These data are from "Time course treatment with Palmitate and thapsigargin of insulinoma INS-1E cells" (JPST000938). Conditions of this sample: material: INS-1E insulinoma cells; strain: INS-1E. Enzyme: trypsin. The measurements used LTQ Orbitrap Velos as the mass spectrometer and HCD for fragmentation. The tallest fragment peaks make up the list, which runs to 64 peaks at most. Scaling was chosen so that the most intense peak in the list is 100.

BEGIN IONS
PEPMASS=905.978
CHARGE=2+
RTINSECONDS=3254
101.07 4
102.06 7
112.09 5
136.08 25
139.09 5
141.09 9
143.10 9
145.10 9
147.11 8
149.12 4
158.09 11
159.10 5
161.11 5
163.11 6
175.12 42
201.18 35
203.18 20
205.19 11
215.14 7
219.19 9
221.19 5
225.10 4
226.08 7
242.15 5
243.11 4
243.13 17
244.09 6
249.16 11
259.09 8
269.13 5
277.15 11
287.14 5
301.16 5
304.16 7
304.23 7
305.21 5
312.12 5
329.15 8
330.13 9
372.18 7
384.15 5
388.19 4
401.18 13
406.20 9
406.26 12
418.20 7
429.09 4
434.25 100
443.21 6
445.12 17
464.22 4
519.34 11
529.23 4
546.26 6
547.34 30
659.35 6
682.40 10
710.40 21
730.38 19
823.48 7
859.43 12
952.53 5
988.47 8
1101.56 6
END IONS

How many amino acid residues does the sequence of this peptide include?
Peptide length = 12 residues.

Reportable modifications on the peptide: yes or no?
Yes. Mods: an iTRAQ 8-plex tag on the N-terminus.

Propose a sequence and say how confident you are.
[iTRAQ8plex]-ELYLEEALQNER, confident, 99%

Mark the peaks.
101.07 is Q immonium; 102.06 is E immonium; 112.09 is R-17 immonium; 136.08 is Y immonium; 158.09 is y1-17; 175.12 is y1; 215.14 is internal LE-28; 226.08 is internal NE-18; 242.15 is internal LQ; 243.11 is internal QN; 243.13 is internal LE; 244.09 is internal NE; 249.16 is internal LY-28; 259.09 is internal EE; 277.15 is internal LY; 287.14 is y2-17; 304.16 is y2; 305.21 is cleaved tag; 312.12 is internal EEA-18; 330.13 is internal EEA; 372.18 is internal LEE; 388.19 is internal YLE-18; 401.18 is y3-17; 406.20 is internal YLE; 406.26 is a1; 418.20 is y3; 434.25 is b1; 443.21 is internal LEEA; 519.34 is a2; 529.23 is y4-17; 546.26 is y4; 547.34 is b2; 659.35 is y5; 682.40 is a3; 710.40 is b3; 730.38 is y6; 823.48 is b4; 859.43 is y7; 952.53 is b5; 988.47 is y8; 1101.56 is y9

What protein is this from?
Ethylmalonyl-CoA decarboxylase (Echdc1, Q6AYG5, Rattus norvegicus), residues 264 to 275.

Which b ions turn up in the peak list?
b1, b2, b3, b4 and b5.

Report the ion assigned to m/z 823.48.
m/z 823.48 is identified as b4, representing the first 4 residues (ELYL), charge 1+.